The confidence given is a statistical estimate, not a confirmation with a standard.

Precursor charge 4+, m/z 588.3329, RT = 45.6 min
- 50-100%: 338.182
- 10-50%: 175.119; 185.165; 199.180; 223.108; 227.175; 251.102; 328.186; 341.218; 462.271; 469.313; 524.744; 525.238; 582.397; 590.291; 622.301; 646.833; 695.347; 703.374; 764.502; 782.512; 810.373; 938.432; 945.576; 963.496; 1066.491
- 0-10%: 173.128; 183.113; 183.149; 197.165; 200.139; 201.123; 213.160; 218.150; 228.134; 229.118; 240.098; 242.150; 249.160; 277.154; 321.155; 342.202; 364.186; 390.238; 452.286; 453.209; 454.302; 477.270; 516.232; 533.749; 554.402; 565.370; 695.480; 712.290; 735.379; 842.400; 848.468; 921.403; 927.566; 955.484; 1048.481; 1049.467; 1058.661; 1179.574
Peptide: KLNLLLSYLLIQQDNKDYR [firm, 99%]
Formula: C107H176N28O31; Precursor mass error: -1.3 ppm; Intensity explained: 77%; Cleavages seen: 14 of 18; Protein's organism: Aliivibrio salmonicida; Neutral mass: 2349.302 Da; Order taken from the database: K1-L4, N15-K16
Interpreted peaks: {"173.128": "internal LS-CO", "175.119": "y1+", "183.113": "internal LS-H2O", "199.180": "internal LL-CO", "200.139": "internal LN-CO", "201.123": "internal LS", "223.108": "internal SY-CO", "227.175": "internal LL", "228.134": "internal LN", "242.150": "internal IQ", "249.160": "internal YL-CO", "251.102": "internal SY", "277.154": "internal YL", "321.155": "y2-NH3+", "338.182": "y2+", "341.218": "internal LNL", "364.186": "internal LSY", "390.238": "internal YLL", "452.286": "b4-NH3+", "453.209": "y3+", "454.302": "internal LNLL", "469.313": "b4+", "477.270": "internal LLSY", "524.744": "y8-H2O++", "525.238": "y8-NH3++", "533.749": "y8++", "554.402": "a5+", "565.370": "b5-NH3+", "582.397": "b5+", "590.291": "y9++", "646.833": "y10++", "695.347": "y5+", "695.480": "b6+", "703.374": "y11++", "764.502": "b7-H2O+", "782.512": "b7+", "810.373": "y6+", "921.403": "y7-NH3+", "927.566": "b8-H2O+", "938.432": "y7+", "945.576": "b8+", "1048.481": "y8-H2O+", "1049.467": "y8-NH3+", "1058.661": "b9+", "1066.491": "y8+", "1179.574": "y9+"}

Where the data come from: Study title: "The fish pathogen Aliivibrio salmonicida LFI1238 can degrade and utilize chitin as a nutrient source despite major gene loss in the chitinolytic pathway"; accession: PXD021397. The sample comes from Aliivibrio salmonicida LFI1238. Conditions of this sample: strain: LFI1238; medium: minimal medium with 1% beta-chitin as sole carbon source; time: mid-exponential phase. Digestion protease: trypsin. How were the spectra acquired? On Q Exactive, using HCD.